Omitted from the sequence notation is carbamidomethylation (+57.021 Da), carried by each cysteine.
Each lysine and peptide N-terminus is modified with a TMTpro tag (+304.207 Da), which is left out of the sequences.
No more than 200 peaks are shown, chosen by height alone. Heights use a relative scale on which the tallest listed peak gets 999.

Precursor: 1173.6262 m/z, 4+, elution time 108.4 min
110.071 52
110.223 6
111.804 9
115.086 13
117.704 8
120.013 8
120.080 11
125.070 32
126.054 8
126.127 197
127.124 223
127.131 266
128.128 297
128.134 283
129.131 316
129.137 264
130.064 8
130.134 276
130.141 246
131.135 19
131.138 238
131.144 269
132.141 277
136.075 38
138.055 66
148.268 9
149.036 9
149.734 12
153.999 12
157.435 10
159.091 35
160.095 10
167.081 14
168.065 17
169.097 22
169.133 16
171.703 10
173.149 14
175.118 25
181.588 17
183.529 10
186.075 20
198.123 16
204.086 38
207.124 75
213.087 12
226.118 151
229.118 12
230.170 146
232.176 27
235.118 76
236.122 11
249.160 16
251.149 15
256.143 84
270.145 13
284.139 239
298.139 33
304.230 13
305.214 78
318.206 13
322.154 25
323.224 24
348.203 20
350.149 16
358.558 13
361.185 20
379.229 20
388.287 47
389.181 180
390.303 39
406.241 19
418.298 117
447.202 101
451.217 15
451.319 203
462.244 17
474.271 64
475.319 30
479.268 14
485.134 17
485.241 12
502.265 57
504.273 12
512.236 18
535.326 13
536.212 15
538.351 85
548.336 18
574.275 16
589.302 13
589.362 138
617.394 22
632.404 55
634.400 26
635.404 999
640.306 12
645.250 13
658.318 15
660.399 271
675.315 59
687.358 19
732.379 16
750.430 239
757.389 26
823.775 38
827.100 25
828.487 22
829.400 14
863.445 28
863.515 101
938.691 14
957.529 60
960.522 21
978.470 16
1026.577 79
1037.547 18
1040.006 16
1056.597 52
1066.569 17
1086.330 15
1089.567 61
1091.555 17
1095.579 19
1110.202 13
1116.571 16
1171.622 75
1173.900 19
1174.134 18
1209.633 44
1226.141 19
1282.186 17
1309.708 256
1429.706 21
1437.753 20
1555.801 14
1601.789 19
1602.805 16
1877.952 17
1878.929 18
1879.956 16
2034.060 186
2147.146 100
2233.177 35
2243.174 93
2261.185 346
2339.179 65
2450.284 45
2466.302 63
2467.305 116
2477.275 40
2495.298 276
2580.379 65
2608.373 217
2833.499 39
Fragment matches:
451.319: y(1) +K
538.351: y(2) +S
635.404: y(3) +P
318.206: y(3)^2
750.430: y(4) +D
863.515: y(5) +I
1026.577: y(6) +Y
1309.708: y(8) +PW
418.298: b(1) +L
475.319: b(2) +G
589.362: b(3) +N
660.399: b(4) +A
828.487: b(6) +PA
957.529: b(7) +E
1056.597: b(8) +V
1171.622: b(9) +D
1429.706: b(11) +EE
2034.060: b(14) +GKD
2147.146: b(15) +I
2261.185: b(16) +N
2495.298: b(18) +PH
2608.373: b(19) +I
2833.499: b(21) +PQ
617.394: y(3)-H2O
2243.174: b(16)-H2O
2477.275: b(18)-H2O
390.303: a(1)
632.404: a(4)
2233.177: a(16)
2467.305: a(18)
2580.379: a(19)
169.097: AP internal
198.123: PQ-CO internal
207.124: PH-CO internal
213.087: DP internal
226.118: PQ internal
229.118: EV internal
235.118: PH internal
251.149: HI internal
256.143: PW-CO internal
284.139: PW internal
298.139: PAE internal
322.154: WY-CO internal
348.203: PHI internal
350.149: WY internal
389.181: PQY internal
447.202: PWY internal
451.217: YISS internal
462.244: INPH internal
502.265: IPQY internal
512.236: PAEVD internal
548.336: KD internal
675.315: PWYID internal
110.071: imm H
136.075: imm Y
159.091: imm W
305.214: tag ion
126.127: tag reporter
127.124: tag reporter
127.131: tag reporter
128.128: tag reporter
128.134: tag reporter
129.131: tag reporter
129.137: tag reporter
130.134: tag reporter
130.141: tag reporter
131.135: tag reporter
131.138: tag reporter
131.144: tag reporter
132.141: tag reporter
160.095: imm W 13C
236.122: PH internal 13C
Best match: LGNAPAEVDEEGKDINPHIPQYISSVPWYIDPSK
Probability: 99%
Calculated monoisotopic mass: 4690.4741 Da
Precursor mass error: +0.3 ppm
Intensity explained: 83%
Bonds covered: 22 of 33
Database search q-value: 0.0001
Protein match: Pre-mRNA-splicing factor SLU7 (Slu7, Q8BHJ9)
Protein's organism: Mus musculus
Measured neutral mass: 4690.476 Da

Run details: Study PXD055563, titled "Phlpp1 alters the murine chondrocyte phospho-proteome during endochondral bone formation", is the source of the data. Derived from Mus musculus. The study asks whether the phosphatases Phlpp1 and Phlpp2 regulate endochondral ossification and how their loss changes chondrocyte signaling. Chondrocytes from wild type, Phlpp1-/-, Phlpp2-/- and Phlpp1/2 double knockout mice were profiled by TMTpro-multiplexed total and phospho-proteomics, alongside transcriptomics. Conditions of this sample: material: chondrocytes; extract: total protein (unenriched); fraction: 07. Digest: trypsin. Instrument of acquisition: Orbitrap Fusion Lumos.